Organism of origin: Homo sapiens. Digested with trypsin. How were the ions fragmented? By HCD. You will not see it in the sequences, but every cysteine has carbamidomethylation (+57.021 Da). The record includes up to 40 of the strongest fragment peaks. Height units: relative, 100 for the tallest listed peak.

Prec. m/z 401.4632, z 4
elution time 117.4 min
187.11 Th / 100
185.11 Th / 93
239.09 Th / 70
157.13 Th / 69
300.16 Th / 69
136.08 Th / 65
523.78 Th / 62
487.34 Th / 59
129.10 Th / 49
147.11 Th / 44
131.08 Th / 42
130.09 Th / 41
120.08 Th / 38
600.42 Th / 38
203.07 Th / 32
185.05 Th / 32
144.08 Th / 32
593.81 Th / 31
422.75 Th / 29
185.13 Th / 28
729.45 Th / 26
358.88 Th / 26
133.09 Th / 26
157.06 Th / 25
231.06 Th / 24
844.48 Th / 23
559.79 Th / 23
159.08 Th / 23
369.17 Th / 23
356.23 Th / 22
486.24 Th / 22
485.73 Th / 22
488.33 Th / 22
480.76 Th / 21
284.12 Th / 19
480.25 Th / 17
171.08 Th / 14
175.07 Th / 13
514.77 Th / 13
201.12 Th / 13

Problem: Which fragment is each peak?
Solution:
157.13,a2
300.16,b3
523.78,y9^2+
487.34,y4
129.10,y1-H2O
147.11,y1
130.09,y1-NH3
600.42,y5
593.81,y11-H2O^2+
422.75,y7^2+
185.13,b2
729.45,y6
844.48,y7
356.23,y6-H2O^2+
480.25,y8^2+
514.77,y9-H2O^2+

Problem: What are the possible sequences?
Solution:
* ALDVSASDDEIARLK, 0.99